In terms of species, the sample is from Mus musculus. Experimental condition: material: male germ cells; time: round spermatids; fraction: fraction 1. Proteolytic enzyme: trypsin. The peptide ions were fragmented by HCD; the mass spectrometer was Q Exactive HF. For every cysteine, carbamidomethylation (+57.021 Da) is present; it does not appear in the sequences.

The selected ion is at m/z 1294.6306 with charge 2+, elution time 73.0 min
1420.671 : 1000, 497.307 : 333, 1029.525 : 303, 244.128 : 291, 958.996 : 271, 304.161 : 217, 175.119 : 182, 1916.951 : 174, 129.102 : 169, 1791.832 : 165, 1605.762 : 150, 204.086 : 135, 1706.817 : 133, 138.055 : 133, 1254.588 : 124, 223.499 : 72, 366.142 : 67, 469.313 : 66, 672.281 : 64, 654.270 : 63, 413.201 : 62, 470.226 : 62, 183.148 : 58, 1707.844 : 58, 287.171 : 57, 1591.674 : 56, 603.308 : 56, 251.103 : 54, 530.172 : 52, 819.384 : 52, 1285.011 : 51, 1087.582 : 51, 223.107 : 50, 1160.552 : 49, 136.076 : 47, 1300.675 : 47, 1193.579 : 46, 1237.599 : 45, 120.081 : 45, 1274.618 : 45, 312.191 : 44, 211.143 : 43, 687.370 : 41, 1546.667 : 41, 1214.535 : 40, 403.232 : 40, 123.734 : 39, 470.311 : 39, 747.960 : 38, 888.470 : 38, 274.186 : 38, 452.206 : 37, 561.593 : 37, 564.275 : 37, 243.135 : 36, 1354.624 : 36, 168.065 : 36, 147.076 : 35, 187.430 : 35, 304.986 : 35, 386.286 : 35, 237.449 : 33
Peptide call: DSGPLSDPITGKPYMPLSEAEEVR
Conf.: near certain
Mods: none | Chemical formula: C112H178N28O40S | Precursor mass error: -0.4 ppm | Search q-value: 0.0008 | Observed mass: 2587.247 Da
What each peak is: 136.076 imm(Y), 175.119 y1, 183.148 internal PL-CO, 211.143 internal PL, 274.186 y2, 287.171 internal TGK, 312.191 internal PIT, 403.232 y3, 413.201 internal PLSD, 452.206 b5-H2O, 470.226 b5, 497.307 internal PITGK, 603.308 y5, 654.270 b7-H2O, 672.281 b7, 819.384 y7, 958.996 y17 2+, 1029.525 y9, 1160.552 y10, 1193.579 y22 2+, 1420.671 y12, 1605.762 y14, 1706.817 y15, 1916.951 y17